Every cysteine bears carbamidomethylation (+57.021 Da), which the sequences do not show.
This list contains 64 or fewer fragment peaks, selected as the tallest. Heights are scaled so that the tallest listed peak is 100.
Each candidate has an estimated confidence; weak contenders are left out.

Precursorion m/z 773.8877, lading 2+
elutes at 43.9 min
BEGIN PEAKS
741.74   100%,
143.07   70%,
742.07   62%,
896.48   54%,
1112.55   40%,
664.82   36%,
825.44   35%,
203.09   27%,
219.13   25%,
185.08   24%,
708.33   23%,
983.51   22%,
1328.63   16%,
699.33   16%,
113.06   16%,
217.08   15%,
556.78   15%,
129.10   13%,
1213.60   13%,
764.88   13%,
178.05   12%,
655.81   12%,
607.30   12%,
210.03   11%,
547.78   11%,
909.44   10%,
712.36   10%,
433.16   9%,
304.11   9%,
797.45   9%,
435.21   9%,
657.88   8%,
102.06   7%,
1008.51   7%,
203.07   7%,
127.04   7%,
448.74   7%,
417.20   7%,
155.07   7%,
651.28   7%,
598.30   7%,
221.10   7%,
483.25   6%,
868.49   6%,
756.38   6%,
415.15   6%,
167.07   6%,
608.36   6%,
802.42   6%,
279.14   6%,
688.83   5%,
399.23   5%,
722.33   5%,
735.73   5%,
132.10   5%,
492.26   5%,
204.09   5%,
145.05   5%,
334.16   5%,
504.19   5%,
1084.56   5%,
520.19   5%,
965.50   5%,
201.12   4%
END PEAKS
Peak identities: 132.10 y1 +L, 219.13 y2 +S, 334.16 y3 +D, 435.21 y4 +T, 651.28 y6 +SE, 722.33 y7 +A, 688.83 y12^2, 712.36 b6, 825.44 b7 +I, 896.48 b8 +A, 448.74 b8^2, 983.51 b9 +S, 492.26 b9^2, 1112.55 b10 +E, 556.78 b10^2, 1213.60 b11 +T, 607.30 b11^2, 1328.63 b12 +D, 664.82 b12^2, 708.33 b13^2 +S, 201.12 y2-18, 417.20 y4-18, 965.50 b9-18, 483.25 b9-18^2, 547.78 b10-18^2, 598.30 b11-18^2, 655.81 b12-18^2, 699.33 b13-18^2, 797.45 a7, 868.49 a8, 1084.56 a10, 764.88 precursor-18^2, 203.07 internal-DS, 217.08 internal-SE, 304.11 internal-TDS, 433.16 internal-SETD, 102.06 imm(E)
Candidate: LGPRQCIASETDSL (prob. 90%)
Mods: only the fixed ones | Chemical formula: C63H107N19O24S | Monoisotopic mass: 1545.7457 Da | Error: +9.8 ppm | Matched intensity: 53% | Backbone bonds with an ion: 9 of 13 | Taxon: Homo sapiens | Observed mass: 1545.761 Da

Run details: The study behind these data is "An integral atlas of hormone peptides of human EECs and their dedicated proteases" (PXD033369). Sample: Homo sapiens. Experimental condition: genotype: wild type. Enzyme field: none; sample not digested. The experiment used Orbitrap Exploris 480 as its mass spectrometer.